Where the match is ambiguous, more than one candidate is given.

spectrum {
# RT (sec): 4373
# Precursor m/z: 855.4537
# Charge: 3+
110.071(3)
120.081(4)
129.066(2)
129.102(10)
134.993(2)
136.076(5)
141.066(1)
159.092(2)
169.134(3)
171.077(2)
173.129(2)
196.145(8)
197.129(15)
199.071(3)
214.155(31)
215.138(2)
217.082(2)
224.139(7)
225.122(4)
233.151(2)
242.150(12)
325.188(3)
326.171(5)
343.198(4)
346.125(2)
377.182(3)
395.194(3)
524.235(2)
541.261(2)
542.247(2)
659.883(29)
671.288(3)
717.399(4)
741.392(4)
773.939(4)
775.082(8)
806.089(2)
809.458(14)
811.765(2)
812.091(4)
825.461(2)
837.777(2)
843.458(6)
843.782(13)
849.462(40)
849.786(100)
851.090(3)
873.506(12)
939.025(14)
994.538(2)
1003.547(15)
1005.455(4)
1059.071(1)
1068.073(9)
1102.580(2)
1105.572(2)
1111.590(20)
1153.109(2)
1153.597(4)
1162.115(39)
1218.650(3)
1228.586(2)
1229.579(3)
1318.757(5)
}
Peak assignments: y2 = 233.15, y11 = 1318.76, y11++ = 659.88, y12++ = 717.40, y13++ = 773.94, y14++ = 809.46, y15++ = 873.51, y16++ = 939.03, y17++ = 1003.55, y18++ = 1068.07, y19++ = 1111.59, y19+++ = 741.39, y20++ = 1162.12, y21++ = 1218.65, b2 = 242.15, b3 = 343.20, y2-H2O = 215.14, y17-H2O++ = 994.54, y18-H2O++ = 1059.07, y19-H2O++ = 1102.58, y20-H2O++ = 1153.11, y20-NH3++ = 1153.60, b2-H2O = 224.14, b2-NH3 = 225.12, b3-H2O = 325.19, b3-NH3 = 326.17, b5-H2O = 541.26, b5-NH3 = 542.25, b6-NH3 = 671.29, b11-H2O = 1228.59, b11-NH3 = 1229.58, a2 = 214.16, parent-NH3+++ = 849.79, internal SE-H2O = 199.07, internal SE = 217.08, internal SEE = 346.13, imm. Y = 136.08
Top candidate: QLTSEEMKAIDGLNRNVRYLTL, probability 99%
Modified residues: none; Formula: C110H186N32O36S; Theoretical neutral mass: 2563.3428 Da; Explained intensity: 72%; Bond coverage: 12 of 21; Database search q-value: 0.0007; Neutral mass: 2563.339 Da; Order not fixed by the main ion series: G12-L20, T21-L22

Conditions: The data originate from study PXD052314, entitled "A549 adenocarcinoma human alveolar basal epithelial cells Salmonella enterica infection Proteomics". Species in the dataset: Escherichia coli and Homo sapiens. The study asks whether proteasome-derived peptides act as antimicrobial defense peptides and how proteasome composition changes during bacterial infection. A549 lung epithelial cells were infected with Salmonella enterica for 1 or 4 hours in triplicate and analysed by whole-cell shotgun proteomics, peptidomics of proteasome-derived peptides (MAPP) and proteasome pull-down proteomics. Sample conditions: strain: A549; material: cells. Enzyme: none (no digestion step). Spectra from Orbitrap Exploris 480, fragmentation method HCD.